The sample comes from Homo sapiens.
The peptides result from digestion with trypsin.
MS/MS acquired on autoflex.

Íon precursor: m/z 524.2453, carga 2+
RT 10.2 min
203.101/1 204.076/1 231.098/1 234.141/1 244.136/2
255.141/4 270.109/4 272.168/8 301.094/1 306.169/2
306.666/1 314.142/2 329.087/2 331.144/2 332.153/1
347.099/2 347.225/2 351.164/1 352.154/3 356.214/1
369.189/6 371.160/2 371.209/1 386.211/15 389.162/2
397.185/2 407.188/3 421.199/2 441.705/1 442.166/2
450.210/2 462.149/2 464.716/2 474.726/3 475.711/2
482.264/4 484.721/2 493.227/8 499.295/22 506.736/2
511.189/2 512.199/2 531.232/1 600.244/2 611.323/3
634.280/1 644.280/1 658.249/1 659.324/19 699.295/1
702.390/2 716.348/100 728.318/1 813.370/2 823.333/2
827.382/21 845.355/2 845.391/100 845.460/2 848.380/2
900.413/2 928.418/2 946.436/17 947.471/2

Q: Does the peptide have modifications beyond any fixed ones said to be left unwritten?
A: Yes, it has carbamidomethylation on C5.

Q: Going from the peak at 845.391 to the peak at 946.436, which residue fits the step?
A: Between the peaks lies a gap of 101.045, matching threonine (T), for which the residue mass is 101.048.

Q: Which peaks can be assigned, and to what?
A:
- 203.101: b2
- 231.098: int(TE)
- 255.141: y2-NH3
- 272.168: y2
- 329.087: int(EGC[Carbamidomethyl]-H2O)
- 331.144: int(GC[Carbamidomethyl]L)
- 347.099: int(EGC[Carbamidomethyl])
- 369.189: y3-NH3
- 386.211: y3
- 389.162: b4
- 464.716: y8-H2O^2
- 482.264: y4-NH3
- 499.295: y4
- 659.324: y5
- 716.348: y6
- 827.382: y7-H2O
- 845.391: y7
- 928.418: y8-H2O
- 946.436: y8

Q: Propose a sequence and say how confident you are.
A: TTEGC[Carbamidomethyl]LNPR [confident]

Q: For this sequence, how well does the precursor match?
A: Taking 524.2480 as the calculated m/z, the error equals -5.2 ppm.

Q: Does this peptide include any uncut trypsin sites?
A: No.

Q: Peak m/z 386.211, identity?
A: You are looking at y3 at m/z 386.211, which corresponds to the last 3 residues (NPR), charge 1+.

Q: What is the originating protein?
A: Integrin beta-2 (ITGB2, P05107), residues 578 to 586.